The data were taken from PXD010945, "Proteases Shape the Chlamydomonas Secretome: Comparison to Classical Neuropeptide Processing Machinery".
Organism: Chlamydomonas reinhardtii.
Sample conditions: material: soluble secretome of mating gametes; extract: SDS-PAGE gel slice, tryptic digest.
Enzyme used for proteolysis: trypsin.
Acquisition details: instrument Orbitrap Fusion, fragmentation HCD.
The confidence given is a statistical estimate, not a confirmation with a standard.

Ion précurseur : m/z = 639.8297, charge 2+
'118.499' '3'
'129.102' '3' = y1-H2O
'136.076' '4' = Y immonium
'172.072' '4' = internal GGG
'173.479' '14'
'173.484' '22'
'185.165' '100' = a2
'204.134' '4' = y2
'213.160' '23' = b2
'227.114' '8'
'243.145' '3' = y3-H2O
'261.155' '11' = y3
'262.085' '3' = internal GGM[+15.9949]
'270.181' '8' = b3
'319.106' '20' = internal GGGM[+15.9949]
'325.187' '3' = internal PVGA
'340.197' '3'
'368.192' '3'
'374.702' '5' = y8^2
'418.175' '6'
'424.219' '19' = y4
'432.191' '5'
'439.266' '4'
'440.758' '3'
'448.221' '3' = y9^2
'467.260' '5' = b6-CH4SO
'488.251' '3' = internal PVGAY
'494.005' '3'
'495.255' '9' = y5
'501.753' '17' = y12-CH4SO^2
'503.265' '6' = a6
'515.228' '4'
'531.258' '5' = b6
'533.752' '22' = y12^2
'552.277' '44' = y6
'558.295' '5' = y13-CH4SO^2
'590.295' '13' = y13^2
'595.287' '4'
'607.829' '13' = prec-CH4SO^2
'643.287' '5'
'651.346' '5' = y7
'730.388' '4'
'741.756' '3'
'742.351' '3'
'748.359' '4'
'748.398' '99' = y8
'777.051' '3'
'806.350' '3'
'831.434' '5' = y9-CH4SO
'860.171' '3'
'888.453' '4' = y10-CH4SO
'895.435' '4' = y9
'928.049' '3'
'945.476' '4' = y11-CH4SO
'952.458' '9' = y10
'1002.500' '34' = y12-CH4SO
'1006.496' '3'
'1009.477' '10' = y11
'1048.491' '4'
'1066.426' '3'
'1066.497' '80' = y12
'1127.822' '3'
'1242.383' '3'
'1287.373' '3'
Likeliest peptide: VIGGGM[+15.9949]PVGAYGGK, probability 99%
Chemical formula: C56H91N15O17S; Calculated mass: 1277.6438 Da; Precursor mass error: +0.8 ppm; Share of listed intensity explained: 83%; Backbone bonds with an ion: 12 of 13; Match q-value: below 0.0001; Species: Chlamydomonas reinhardtii; Precursor neutral mass: 1277.645 Da; Stretches of unproven order: G13-K14